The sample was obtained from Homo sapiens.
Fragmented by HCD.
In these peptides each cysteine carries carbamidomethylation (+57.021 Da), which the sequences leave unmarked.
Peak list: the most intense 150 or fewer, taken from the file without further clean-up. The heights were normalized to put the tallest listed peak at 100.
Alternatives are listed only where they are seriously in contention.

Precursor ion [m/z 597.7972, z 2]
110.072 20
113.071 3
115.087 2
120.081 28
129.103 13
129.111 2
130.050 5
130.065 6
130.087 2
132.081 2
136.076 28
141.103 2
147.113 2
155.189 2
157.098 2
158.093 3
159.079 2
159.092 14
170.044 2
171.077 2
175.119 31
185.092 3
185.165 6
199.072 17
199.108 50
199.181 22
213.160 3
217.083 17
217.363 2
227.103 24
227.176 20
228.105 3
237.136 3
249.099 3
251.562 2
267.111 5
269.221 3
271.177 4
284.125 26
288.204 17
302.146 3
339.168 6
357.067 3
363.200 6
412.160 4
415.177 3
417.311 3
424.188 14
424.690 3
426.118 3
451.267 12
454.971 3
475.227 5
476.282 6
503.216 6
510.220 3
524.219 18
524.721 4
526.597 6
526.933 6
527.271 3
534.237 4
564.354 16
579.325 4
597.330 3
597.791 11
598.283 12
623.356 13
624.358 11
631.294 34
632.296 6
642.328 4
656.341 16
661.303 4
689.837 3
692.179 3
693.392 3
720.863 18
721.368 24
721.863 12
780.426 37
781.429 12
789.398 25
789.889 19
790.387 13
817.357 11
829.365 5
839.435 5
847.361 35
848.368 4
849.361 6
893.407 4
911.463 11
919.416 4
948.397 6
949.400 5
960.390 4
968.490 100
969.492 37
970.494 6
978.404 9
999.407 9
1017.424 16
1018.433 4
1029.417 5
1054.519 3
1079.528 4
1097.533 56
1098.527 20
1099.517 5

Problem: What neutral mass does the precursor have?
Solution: Multiplying (m/z − 1.00728) by 2 gives a neutral mass of 1193.580 Da.

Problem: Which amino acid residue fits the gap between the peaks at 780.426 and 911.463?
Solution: Observed 131.037, residue mass 131.040, matched to methionine (M).

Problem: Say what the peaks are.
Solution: 136.076 imm(Y), 158.093 y1-NH3, 175.119 y1, 199.072 SE-H2O internal, 199.108 a2, 217.083 SE internal, 227.103 b2, 228.105 b2 iso1, 271.177 y2-NH3, 284.125 b3, 288.204 y2, 451.267 y3, 564.354 y4, 693.392 y5, 780.426 y6, 781.429 y6 iso1, 911.463 y7, 968.490 y8, 969.492 y8 iso1, 970.494 y8 iso2, 1079.528 y9-H2O, 1097.533 y9

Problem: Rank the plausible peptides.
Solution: PEGMSEIYLR (99%)